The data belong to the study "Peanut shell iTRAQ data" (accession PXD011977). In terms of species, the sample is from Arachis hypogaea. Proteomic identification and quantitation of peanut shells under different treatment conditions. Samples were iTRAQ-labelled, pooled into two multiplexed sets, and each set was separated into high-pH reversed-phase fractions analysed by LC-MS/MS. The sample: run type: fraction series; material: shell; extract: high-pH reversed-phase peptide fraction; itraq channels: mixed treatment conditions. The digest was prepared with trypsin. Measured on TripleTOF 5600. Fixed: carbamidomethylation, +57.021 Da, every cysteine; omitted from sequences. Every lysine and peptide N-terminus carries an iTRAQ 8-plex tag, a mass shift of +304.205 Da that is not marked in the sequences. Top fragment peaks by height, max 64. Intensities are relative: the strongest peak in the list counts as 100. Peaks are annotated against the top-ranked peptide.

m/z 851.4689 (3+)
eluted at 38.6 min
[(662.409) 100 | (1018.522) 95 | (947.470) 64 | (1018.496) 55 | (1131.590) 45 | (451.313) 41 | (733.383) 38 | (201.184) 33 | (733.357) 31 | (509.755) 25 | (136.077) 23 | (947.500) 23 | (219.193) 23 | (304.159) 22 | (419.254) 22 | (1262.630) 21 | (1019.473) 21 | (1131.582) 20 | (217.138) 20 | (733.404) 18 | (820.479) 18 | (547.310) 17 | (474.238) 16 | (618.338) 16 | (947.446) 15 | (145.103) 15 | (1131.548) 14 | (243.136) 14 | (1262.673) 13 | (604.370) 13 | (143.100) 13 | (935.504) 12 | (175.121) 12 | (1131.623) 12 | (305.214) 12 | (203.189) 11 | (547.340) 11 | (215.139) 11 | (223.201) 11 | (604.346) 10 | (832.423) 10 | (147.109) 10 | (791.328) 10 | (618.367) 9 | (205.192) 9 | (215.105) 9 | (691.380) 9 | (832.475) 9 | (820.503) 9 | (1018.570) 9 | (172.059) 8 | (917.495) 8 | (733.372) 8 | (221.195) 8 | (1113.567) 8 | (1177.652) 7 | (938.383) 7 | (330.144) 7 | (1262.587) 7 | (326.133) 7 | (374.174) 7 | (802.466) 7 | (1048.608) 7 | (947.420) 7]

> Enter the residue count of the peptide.
18 amino acid residues.

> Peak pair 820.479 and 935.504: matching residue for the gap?
A difference of 115.025 is observed; it matches aspartate (D), residue mass 115.027.

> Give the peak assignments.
{"451.313": "y1", "662.409": "y3", "820.479": "y5", "935.504": "y6", "419.254": "b1", "547.310": "b2", "733.383": "b4", "947.470": "b6", "1018.522": "b7", "1131.590": "b8", "1262.630": "b9", "802.466": "y5-H2O", "917.495": "y6-H2O", "1113.567": "b8-H2O", "374.174": "internal-MLE", "305.214": "cleaved tag"}

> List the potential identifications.
NQADVDAIMLEIDGTPNK [high, 99%]

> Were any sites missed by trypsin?
It has none.

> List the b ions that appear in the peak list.
b1, b2, b4, b6, b7, b8 and b9.

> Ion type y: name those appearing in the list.
y1, y3, y5 and y6.

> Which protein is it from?
phosphopyruvate hydratase (Ahy_B10g105156, A0A444X7E6), residues 144 to 161 (other genes whose proteins hold it: 1).